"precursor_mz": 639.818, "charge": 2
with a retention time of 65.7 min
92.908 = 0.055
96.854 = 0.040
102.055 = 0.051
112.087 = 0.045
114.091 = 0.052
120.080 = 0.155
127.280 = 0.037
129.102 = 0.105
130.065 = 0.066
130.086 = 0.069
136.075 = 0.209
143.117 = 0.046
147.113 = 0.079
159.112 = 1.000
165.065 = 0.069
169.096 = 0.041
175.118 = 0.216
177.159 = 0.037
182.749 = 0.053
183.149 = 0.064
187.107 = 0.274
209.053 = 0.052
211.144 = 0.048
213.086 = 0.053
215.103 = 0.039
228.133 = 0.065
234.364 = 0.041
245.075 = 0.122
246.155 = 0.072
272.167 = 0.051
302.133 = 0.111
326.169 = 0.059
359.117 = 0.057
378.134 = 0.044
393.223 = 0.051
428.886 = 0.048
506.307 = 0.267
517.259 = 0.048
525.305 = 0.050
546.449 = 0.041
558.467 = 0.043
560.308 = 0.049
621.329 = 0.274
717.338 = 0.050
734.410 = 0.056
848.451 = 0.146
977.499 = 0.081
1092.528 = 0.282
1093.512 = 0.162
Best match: SVDENLDLFAR [99%]
Modified residues: none
Matched intensity: 65%
Cleavages seen: 9 of 10
From protein: Glutamine--tRNA ligase (glnS, A0A0K2GIC4)
Precursor neutral mass: 1277.621 Da
Matched peaks: {"y1": 175.118, "y2": 246.155, "y3": 393.223, "y4": 506.307, "y5": 621.329, "y6": 734.410, "y7": 848.451, "y8": 977.499, "y9": 1092.528, "b2": 187.107, "b3": 302.133, "b2-H2O": 169.096, "a2": 159.112, "internal VD": 215.103, "internal NL": 228.133, "internal DE": 245.075, "internal DEN": 359.117, "imm E": 102.055, "imm R-NH3": 112.087, "imm F": 120.080}

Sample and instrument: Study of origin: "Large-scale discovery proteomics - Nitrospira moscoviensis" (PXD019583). The analysed material came from Nitrospira moscoviensis. Sample conditions: run type: fraction series; strain: M-1; genome: NZ_CP011801.1; material: cells; medium: NOB mineral salts medium with nitrite; setting: membrane bioreactor, steady state; extract: soluble protein fraction, high pH reversed-phase fractionated; fraction: high pH fraction 3. The protease used was trypsin. Mass spectrometer: Q Exactive.